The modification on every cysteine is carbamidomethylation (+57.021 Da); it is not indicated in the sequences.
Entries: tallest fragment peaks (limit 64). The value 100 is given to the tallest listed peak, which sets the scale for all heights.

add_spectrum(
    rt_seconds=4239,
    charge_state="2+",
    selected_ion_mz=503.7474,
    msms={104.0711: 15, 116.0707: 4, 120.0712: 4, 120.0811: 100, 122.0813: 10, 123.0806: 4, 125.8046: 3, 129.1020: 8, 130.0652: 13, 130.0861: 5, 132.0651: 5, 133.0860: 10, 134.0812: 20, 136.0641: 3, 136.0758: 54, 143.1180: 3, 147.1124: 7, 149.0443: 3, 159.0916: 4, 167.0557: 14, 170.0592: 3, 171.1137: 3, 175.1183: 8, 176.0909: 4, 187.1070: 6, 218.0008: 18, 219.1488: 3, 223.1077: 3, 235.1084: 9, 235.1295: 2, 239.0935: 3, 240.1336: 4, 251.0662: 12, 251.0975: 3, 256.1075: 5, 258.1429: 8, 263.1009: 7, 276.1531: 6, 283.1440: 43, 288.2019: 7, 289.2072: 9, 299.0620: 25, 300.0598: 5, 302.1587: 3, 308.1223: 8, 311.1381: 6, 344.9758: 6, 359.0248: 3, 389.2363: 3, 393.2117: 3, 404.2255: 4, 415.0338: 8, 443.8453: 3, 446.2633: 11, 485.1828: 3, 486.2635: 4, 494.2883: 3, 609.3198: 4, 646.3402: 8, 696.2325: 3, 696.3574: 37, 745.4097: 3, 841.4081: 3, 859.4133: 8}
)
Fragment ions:
147.1124	y1
276.1531	y2
389.2363	y3
446.2633	y4
609.3198	y5
696.3574	y6
859.4133	y7
311.1381	b2
129.1020	y1-H2O
130.0861	y1-NH3
258.1429	y2-H2O
841.4081	y7-H2O
283.1440	a2
143.1180	internal GL-CO
171.1137	internal GL
308.1223	internal SYG
120.0811	imm. F
136.0758	imm. Y
Match: FYSYGLEK (99%)
Theoretical neutral mass: 1005.4807 Da; Mass error: -0.5 ppm; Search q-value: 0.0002; Species: Homo sapiens

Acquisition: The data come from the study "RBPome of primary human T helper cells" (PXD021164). The sample was taken from Homo sapiens. Sample conditions: material: induced regulatory CD4+ T cells; treatment: UV crosslinking; extract: oligo-dT RNA interactome capture eluate, RNase treated. Proteolysis: trypsin. Fragmentation by HCD; spectra measured on Q Exactive HF.